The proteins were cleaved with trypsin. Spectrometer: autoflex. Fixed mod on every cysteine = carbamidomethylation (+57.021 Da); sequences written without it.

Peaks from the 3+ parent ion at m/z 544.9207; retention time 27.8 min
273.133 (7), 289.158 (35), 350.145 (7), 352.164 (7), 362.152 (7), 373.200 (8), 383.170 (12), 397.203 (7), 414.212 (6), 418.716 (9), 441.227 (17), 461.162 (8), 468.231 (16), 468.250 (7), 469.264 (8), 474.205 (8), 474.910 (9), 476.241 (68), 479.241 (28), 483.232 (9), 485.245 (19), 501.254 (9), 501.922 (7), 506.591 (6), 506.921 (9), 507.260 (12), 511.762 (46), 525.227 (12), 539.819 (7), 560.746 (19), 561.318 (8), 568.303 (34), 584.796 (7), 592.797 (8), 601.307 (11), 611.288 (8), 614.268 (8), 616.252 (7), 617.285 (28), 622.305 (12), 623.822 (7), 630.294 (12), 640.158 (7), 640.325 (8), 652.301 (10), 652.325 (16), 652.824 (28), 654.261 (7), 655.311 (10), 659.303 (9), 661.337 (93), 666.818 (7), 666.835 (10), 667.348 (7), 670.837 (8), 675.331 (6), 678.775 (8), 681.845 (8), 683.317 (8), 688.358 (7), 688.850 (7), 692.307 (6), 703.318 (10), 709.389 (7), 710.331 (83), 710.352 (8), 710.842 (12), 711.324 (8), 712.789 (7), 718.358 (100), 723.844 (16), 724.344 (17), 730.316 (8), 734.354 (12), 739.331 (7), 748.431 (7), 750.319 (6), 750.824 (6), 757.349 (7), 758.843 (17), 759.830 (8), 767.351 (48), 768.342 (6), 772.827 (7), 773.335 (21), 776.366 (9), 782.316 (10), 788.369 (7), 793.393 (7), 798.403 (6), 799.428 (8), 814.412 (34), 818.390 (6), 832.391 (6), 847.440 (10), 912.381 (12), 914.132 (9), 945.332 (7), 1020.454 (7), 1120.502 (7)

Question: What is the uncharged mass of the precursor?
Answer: Subtract 1.00728 from the m/z and multiply the result by 3: 1631.740 Da.

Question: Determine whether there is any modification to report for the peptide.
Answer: Yes, report phosphorylation on S9.

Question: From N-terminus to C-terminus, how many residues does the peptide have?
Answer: It has 13 residues.

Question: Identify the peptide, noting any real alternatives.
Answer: {"VNWLAHNVS[Phospho]KDNR": 0.99}

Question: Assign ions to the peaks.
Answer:
  289.158 y2
  350.145 y5 2+
  912.381 y7
  525.227 y8 2+
  1120.502 y9
  560.746 y9 2+
  617.285 y10 2+
  710.331 y11 2+
  767.351 y12 2+
  601.307 y5-H3PO4
  814.412 y7-H3PO4
  476.241 y8-H3PO4 2+
  511.762 y9-H3PO4 2+
  568.303 y10-H3PO4 2+
  661.337 y11-H3PO4 2+
  718.358 y12-H3PO4 2+
  758.843 y12-NH3 2+
  383.170 b3-NH3
  818.390 b7-NH3
  623.822 b11-H3PO4 2+
  414.212 internal NWL
  485.245 internal NWLA

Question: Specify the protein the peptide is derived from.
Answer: Phosphatidylinositol 4,5-bisphosphate 3-kinase catalytic subunit delta isoform (PIK3CD, O00329), residues 1031 to 1043.

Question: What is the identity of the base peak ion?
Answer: That's y12-H3PO4 2+ at m/z 718.358, in other words the last 12 residues (NWLAHNVSKDNR), charge 2+ after loss of phosphoric acid.

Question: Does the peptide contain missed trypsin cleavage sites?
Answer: 1 missed: after K10.

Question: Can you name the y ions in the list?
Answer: y2, y5, y7, y8, y9, y10, y11 and y12.